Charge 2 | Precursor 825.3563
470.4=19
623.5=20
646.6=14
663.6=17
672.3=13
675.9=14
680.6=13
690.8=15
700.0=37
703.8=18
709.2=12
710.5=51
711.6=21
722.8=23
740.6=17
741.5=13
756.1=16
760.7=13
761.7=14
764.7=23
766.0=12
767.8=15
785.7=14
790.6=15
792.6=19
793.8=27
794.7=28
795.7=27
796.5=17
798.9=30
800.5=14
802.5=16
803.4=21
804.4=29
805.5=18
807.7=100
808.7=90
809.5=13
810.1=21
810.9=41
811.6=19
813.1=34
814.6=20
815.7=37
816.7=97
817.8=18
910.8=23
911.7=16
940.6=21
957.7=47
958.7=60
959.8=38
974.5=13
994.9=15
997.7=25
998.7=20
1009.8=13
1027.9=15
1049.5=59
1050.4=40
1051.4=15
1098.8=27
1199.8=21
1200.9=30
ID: SM[Oxidation]DTTTSSLSDADFR
Probability: 90%
Precursor mass error: +5.7 ppm | Backbone bonds with an ion: 6 of 14 | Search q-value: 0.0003 | From protein: Uncharacterized protein (SELMODRAFT_174773, D8RVW7) | Neutral mass: 1648.698 Da
Labelled peaks: 816.7: precursor-18(2+), 710.5: y6, 1098.8: y10, 997.7: y9, 910.8: y8, 1199.8: y11, 711.6: y6 M+1, 940.6: b9, 623.5: y5, 998.7: y9 M+1, 740.6: b7, 911.7: y8 M+1

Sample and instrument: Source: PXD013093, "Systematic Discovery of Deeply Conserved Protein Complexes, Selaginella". The sample under study is from Selaginella moellendorffii. Proteolytic enzyme: trypsin. Which instrument? Orbitrap Fusion Lumos. Fragment masses are of low resolution, good to about 0.5 m/z.